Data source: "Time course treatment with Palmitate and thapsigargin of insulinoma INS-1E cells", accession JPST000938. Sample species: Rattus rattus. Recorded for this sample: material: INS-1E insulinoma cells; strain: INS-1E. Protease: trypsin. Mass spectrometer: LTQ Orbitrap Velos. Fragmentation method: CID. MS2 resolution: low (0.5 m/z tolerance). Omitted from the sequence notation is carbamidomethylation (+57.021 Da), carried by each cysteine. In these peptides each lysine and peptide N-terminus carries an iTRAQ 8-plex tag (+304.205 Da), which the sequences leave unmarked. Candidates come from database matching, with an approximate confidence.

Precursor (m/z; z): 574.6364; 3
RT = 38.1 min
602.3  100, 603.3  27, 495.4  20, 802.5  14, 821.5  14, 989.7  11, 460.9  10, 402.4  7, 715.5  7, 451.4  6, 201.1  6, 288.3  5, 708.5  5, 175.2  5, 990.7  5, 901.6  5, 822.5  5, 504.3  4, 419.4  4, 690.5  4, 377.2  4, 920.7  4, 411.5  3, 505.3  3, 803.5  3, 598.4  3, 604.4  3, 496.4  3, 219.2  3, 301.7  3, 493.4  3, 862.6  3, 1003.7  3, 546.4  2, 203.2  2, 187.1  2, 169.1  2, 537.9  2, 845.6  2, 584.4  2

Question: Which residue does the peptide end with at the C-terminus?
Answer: Arginine (R)

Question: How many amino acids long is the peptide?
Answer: It contains 13 residues.

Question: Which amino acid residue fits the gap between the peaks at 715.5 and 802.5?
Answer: Here the gap is 87.0, a match for serine (S) with its residue mass of 87.0.

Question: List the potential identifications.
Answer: NSDSIVSLPQSDR
Estimated confidence: almost certain

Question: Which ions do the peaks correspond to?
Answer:
m/z 175.2: y1
m/z 301.7: y5++
m/z 377.2: y3
m/z 419.4: b1
m/z 451.4: y8++
m/z 460.9: b6++
m/z 495.4: b7-H2O++
m/z 584.4: y5-H2O
m/z 602.3: y5
m/z 603.3: y5 iso1
m/z 690.5: b4-H2O
m/z 715.5: y6
m/z 802.5: y7
m/z 821.5: b5
m/z 822.5: b5 iso1
m/z 901.6: y8
m/z 920.7: b6
m/z 989.7: b7-H2O
m/z 990.7: b7-H2O iso1

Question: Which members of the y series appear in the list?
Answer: y1, y3, y5, y6, y7 and y8.